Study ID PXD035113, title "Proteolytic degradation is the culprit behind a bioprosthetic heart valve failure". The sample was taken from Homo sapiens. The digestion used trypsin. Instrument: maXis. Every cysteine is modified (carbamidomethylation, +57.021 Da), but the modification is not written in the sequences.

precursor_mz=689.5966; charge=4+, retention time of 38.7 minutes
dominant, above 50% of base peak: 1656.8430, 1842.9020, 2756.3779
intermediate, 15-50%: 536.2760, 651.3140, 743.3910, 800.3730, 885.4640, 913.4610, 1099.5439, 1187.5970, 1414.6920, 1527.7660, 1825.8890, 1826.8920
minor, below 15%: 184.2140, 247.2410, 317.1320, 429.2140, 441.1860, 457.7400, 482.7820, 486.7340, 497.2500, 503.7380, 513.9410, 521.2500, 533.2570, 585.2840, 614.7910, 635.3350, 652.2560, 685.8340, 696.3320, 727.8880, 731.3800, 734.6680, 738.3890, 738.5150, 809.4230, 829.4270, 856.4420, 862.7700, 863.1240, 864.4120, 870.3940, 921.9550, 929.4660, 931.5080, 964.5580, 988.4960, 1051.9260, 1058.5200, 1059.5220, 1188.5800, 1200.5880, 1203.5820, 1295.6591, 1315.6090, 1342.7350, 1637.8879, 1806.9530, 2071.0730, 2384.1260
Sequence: S[-18.0106]MGGKEDLIWELLNQAQEHFGKDK - unlikely, 15%; or SMGGKED[-18.0106]LIWELLNQAQEHFGKDK - unlikely, 10%; or SMGGKE[-18.0106]DLIWELLNQAQEHFGKDK - unlikely, 10%; or something else - likely, 65%
Positional isomers that this scan does not fully resolve.
Peak labels under the best match: 1842.9020: y15 | 1656.8430: y14 | 1527.7660: y13 | 1414.6920: y12 | 651.3140: y11(2+) | 1826.8920: y15-NH3 isotope | 1099.5439: b10 | 800.3730: b8 | 913.4610: b9 | 1825.8890: y15-NH3 | 1187.5970: y10 | 1059.5220: y9 | 614.7910: b11(2+) | 521.2500: y9-H2O(2+) | 585.2840: y10-H2O(2+) | 429.2140: internal-IWE | 921.9550: y15(2+) | 988.4960: y8 | 731.3800: y6